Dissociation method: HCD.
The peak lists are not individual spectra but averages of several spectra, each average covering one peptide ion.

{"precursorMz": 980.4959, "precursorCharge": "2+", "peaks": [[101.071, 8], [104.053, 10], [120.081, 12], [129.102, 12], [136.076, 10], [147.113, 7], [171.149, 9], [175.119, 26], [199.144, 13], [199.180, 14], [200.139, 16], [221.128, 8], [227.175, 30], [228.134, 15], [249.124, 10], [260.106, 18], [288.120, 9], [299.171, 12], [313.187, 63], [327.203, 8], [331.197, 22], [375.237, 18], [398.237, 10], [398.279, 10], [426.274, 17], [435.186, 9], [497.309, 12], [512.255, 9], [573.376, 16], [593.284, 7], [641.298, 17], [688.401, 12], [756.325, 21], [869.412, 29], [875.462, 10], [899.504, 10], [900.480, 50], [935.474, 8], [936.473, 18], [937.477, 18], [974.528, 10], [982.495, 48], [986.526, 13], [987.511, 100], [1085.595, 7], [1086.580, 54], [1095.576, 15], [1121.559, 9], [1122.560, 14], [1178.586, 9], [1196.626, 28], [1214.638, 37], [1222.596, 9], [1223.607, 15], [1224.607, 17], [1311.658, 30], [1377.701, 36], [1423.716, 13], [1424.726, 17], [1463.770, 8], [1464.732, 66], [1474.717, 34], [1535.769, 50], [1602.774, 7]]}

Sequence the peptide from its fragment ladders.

Precursor record: m/z 980.4959 | charge 2+ | neutral mass 1958.977 Da.

The y series goes from the C-terminus, and its starting value is water plus a proton (19.018):
y1 175.119: +156.101 = R
y 512.255: +337.136 = an unassigned stretch
y 641.298: +129.043 = E
y 756.325: +115.027 = D
y 869.412: +113.087 = L/I
y 982.495: +113.083 = L/I
y 1095.576: +113.081 = L/I
y 1196.626: +101.050 = T
y 1311.658: +115.032 = D
y 1474.717: +163.059 = Y
y 1602.774: +128.057 = Q
Remaining mass between the last y ion and MH+: 357.21 = an unassigned stretch

From these steps alone: (357.21 Da)QYDTLLLDE(337.136 Da)R. L stands for leucine or isoleucine, which have the same mass.

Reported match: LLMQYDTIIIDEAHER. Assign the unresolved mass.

357.21 = LLM (calculated 357.209)
337.136 = AHE (calculated 337.139)
Whole peptide: calculated 1958.977 Da, measured 1958.977.

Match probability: 99%
Marked peaks:
ion	m/z
Imm-Q	101.07
Imm-M	104.05
Imm-Y	136.08
y1	175.12
a2	199.18
b2	227.18
y4	512.26
y5	641.30
y6	756.33
y7	869.41
y8	982.50
y9	1095.58
y10	1196.63
y11	1311.66
y12	1474.72
y13	1602.77